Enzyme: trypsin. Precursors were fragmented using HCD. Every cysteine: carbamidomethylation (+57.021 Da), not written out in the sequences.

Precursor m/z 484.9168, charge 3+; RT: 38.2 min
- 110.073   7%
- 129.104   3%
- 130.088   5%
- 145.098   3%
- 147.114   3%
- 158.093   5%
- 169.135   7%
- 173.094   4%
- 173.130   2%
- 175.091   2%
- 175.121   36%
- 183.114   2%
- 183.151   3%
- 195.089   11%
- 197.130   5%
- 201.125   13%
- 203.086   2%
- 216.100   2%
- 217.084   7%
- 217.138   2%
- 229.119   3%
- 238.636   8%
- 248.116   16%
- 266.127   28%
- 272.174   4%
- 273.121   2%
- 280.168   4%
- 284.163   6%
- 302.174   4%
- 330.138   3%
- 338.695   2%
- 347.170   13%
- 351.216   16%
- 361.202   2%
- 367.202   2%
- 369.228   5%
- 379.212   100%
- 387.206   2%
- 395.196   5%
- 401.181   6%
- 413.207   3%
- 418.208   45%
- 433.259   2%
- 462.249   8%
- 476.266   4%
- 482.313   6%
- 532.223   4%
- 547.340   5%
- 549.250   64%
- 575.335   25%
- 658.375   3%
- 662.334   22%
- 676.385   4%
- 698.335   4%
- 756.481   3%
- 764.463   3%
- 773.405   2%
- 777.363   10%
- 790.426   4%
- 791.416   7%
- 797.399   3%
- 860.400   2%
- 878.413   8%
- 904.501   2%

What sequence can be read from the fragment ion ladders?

Given a precursor m/z of 484.9168 and a charge of 3+, the neutral mass equals 1451.729 Da.

In the y series, reading runs from the C-terminus and begins at water plus a proton (19.018):
y1 175.121: +156.103 = R
y3 347.170: +172.049 = a gap that fits D + G (order open)
y4 418.208: +71.038 = A
y5 549.250: +131.042 = M
y6 662.334: +113.084 = L/I
y7 777.363: +115.029 = possibly D
y8 878.413: +101.050 = T
Difference between MH+ and the last y ion: 574.32 = an open gap

b series, N-terminal end first, starting from the mass of a proton (1.007):
b2 195.089: +194.082 = a gap that fits G + H (order open)
b3 266.127: +71.038 = A
b4 379.212: +113.085 = L/I
b5 476.266: +97.054 = P
b6 575.335: +99.069 = V
b7 676.385: +101.050 = T
b8 791.416: +115.031 = possibly D
b9 904.501: +113.085 = L/I

Putting the steps together: <194.082>ALPVT<115.031>LMA<172.049>R. This is not a full sequence. I and L are not distinguished.

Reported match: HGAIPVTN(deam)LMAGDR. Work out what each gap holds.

HG weighs 194.080, for the gap of 194.082.
N(deam) weighs 115.027, for the gap of 115.031.
GD weighs 172.048, for the gap of 172.049.
Peptide mass: 1451.719 Da (calculated).

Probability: 99%
Assignments: 379.21: b4, 549.25: y5, 418.21: y4, 175.12: y1, 266.13: b3, 575.34: b6, 662.33: y6, 351.22: a4, 248.12: b3-H2O, 201.13: int(VT), 347.17: y3, 195.09: b2, 777.36: y7, 238.64: b5++, 878.41: y8, 791.42: b8, 169.14: int(PV-CO), 110.07: immonium H, 217.08: int(TN(deam)), 401.18: y4-NH3, 547.34: a6, 197.13: int(PV), 158.09: y1-NH3, 476.27: b5, 532.22: y5-NH3, 676.39: b7, 413.21: int(PVTN(deam)), 658.38: b7-H2O, 229.12: int(N(deam)L), 860.40: y8-H2O, 203.09: int(MA), 773.41: b8-H2O, 183.11: int(VT-H2O), 273.12: y2-NH3, 387.21: b8-H2O++, 175.09: int(MA-CO), 904.50: b9, 361.20: b4-H2O, 338.70: b7++, 173.13: int(VT-CO)